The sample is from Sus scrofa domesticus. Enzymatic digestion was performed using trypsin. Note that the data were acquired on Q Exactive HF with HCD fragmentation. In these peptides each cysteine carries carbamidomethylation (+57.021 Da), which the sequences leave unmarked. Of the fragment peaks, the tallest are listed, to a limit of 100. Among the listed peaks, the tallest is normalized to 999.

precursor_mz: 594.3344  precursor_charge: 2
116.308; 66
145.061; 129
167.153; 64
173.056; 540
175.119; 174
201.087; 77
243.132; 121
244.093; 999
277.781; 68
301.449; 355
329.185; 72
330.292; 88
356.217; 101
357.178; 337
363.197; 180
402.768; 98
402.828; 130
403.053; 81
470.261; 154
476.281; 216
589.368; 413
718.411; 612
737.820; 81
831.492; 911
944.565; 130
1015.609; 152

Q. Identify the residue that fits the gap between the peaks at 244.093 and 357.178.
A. The interval measures 113.085 and matches leucine or isoleucine (L/I), residue mass 113.084.

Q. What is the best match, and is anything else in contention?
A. [Carbamyl]-EAILELITSR 90%

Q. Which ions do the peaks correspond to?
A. y1 175.119 | y3 363.197 | y4 476.281 | y5 589.368 | y6 718.411 | y7 831.492 | y8 944.565 | y9 1015.609 | b1 173.056 | b2 244.093 | b3 357.178 | b4 470.261 | a1 145.061 | a3 329.185 | internal LE 243.132 | internal ILE 356.217

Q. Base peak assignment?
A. What appears at m/z 244.093 is b2, namely the first 2 residues (EA), charge 1+.

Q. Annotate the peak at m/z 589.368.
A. Identity of m/z 589.368: y5 - the last 5 residues (LITSR), charge 1+.

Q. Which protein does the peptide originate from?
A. Annexin (A0A8D1TFV6), residues 41 to 50; it is shared, with other genes numbering 40.

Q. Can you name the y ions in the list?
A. y1, y3, y4, y5, y6, y7, y8 and y9.